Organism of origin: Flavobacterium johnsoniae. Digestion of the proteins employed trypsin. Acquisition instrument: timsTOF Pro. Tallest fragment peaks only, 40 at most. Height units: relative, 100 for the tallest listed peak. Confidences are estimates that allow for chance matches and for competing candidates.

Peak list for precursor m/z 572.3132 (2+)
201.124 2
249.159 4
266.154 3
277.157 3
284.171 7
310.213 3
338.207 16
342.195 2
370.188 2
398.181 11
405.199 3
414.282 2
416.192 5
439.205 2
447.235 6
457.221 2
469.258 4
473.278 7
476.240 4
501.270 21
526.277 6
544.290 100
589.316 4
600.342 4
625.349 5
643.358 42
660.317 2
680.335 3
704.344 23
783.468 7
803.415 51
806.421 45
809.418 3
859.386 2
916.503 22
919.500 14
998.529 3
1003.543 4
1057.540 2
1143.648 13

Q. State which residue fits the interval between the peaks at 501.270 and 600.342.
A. The peaks are 99.072 apart, matching valine (V) with residue mass 99.068.

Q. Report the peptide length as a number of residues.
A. 9 residues long.

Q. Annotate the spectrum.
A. 284.17 (y2); 447.24 (y3); 544.29 (y4); 643.36 (y5); 806.42 (y6); 919.50 (y7); 338.21 (b3); 501.27 (b4); 600.34 (b5); 526.28 (y4-H2O); 310.21 (a3); 473.28 (a4); 249.16 (internal IY-CO); 277.16 (internal IY); 398.18 (internal PYH)

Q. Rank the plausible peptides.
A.
1) [Gln->pyro-Glu]-QLIYVPYHK: 0.99
Apparently also in the isolation window: DLIVDIAEEK (2+, m/z 572.81): 405.20 (y3); 589.32 (y5); 704.34 (y6); 803.42 (y7); 916.50 (y8)